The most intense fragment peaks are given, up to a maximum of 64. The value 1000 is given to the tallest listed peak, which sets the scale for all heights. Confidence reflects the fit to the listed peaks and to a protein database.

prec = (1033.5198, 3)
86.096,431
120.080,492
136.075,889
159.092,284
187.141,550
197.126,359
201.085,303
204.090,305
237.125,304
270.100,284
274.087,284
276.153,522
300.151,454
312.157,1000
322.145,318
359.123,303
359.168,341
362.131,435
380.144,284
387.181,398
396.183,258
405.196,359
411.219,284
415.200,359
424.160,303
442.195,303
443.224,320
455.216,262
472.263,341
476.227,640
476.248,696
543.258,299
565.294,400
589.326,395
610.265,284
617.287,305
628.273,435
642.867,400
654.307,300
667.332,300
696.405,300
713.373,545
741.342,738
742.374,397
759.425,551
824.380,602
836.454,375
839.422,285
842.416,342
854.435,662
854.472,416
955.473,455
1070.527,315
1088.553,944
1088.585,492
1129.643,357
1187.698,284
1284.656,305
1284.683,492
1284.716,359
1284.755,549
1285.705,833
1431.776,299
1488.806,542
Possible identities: {"TIPGDTAWLLYDTYGFPVDLTGLIAEEK": 0.90}
Chemical formula: C145H216N30O45
Monoisotopic mass: 3097.5536 Da
Error: -5.2 ppm
Backbone bonds with an ion: 11 of 27
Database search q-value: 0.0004
Protein: Alanine--tRNA ligase, cytoplasmic (AARS1, P49588)
Position in protein: 405-432
Observed mass: 3097.538 Da
Residues the ladder does not order: T1-W8, L10-Y14, P17-V18, D19-T21, G22-L23, E27-K28
Explained peaks: 86.096 immonium L/I, 120.080 immonium F, 136.075 immonium Y, 159.092 immonium W, 187.141 a(2), 197.126 b(2)-H2O, 276.153 y(2), 312.157 internal-PVD, 380.144 internal-YDT, 387.181 y(3)-H2O, 405.196 y(3), 442.195 internal-PGDTA, 476.227 y(4), 589.326 y(5), 628.273 internal-PGDTAW, 642.867 y(12)^2, 759.425 y(7), 824.380 b(8)-H2O, 842.416 b(8), 955.473 b(9), 1088.585 y(10), 1284.716 y(12), 1431.776 y(13), 1488.806 y(14)

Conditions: The sample was taken from Homo sapiens. Digestion enzyme: trypsin. Acquisition was done on TripleTOF 5600.